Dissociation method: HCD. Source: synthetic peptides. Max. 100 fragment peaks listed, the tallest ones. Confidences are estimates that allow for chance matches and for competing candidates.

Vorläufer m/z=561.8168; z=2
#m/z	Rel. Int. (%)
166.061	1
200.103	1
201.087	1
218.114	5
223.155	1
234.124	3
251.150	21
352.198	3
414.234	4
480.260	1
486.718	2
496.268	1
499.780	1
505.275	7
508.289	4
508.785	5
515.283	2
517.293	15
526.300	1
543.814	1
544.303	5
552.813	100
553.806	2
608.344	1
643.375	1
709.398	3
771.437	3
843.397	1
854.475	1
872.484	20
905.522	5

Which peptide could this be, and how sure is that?
  LHTQKTPVQA - 0.99

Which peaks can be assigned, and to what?
200.103 = y2-H2O; 201.087 = y2-NH3; 218.114 = y2; 223.155 = a2; 251.150 = b2; 352.198 = b3; 414.234 = y4; 480.260 = b4; 496.268 = y9-H2O++; 505.275 = y9++; 508.289 = b9-H2O++; 508.785 = b9-NH3++; 515.283 = y5; 517.293 = b9++; 552.813 = prec-H2O++; 643.375 = y6; 709.398 = b6; 771.437 = y7; 854.475 = y8-H2O; 872.484 = y8; 905.522 = b8

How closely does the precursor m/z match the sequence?
Calculated m/z: 561.8169; error: -0.2 ppm.

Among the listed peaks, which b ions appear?
b2, b3, b4, b6, b8 and b9.